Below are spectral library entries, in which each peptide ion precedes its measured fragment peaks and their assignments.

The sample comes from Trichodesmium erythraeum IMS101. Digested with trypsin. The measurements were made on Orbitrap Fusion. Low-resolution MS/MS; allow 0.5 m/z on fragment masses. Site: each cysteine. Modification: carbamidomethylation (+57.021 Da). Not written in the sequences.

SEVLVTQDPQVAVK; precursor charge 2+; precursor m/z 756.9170
130.20 40
147.13 107 y1
185.18 117
189.16 116 a2
201.15 48
213.15 159
217.05 665 b2
218.09 55
226.10 95
271.11 56
288.14 45 a3
298.19 53 b3-H2O
316.15 956 b3
317.16 233 y3
325.15 205
341.12 47
342.15 37
345.12 83
370.19 38
396.22 198
397.21 42
401.19 74 a4
411.22 65 b4-H2O
412.16 39
415.21 42
416.27 146 y4
417.18 39 y4 M+1
429.21 321 b4
430.22 58 b4 M+1
440.23 55
444.22 42
494.31 38
495.29 114
511.21 105 b5-NH3
512.29 54
528.29 54 b5
551.23 50
570.24 54
639.25 39
641.38 999 y6
641.86 41
642.36 262
669.29 113
670.26 38
705.76 40
706.30 45
726.26 41
726.77 36
738.35 37 y7-H2O
739.39 39
740.34 115 b7-NH3
768.31 50
839.37 105
840.34 43
867.38 74 y8-NH3
884.45 102 y8
885.50 52 y8 M+1
985.47 556 y9
986.52 284 y9 M+1
987.51 37
1084.51 316 y10
1085.54 166 y10 M+1
1197.62 112 y11
1198.63 68 y11 M+1
P(correct): 98%

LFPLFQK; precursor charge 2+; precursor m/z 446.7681
128.91 160
130.23 89
136.17 51
136.65 49
137.20 137
137.63 98
147.12 128 y1
149.07 191
150.03 77
151.02 38
165.08 94
166.99 105
183.09 330
211.17 469
212.14 82
223.08 52
225.04 138
233.18 999 a2
234.17 177
239.12 72
240.12 84
257.14 165 y2-H2O
258.12 253 y2-NH3
259.05 68
261.13 118 b2
275.12 294 y2
276.15 350
277.07 106
294.16 67
316.65 245 y5^2
317.14 93
324.96 42
325.98 66
326.95 87
341.00 181
341.99 430
343.04 256
344.04 70
358.17 262 b3
358.89 245
359.20 83
359.65 225
360.02 454
360.43 79
360.90 347
362.92 40
375.17 119
387.13 60
388.21 61
389.22 43
422.19 646 y3
423.19 251 y3 M+1
441.23 43
458.20 88
468.22 55
486.27 132
487.23 88
504.29 89
535.29 298 y4
536.29 156
614.29 43 y5-H2O
615.28 41
632.34 620 y5
633.32 494
P(correct): 99%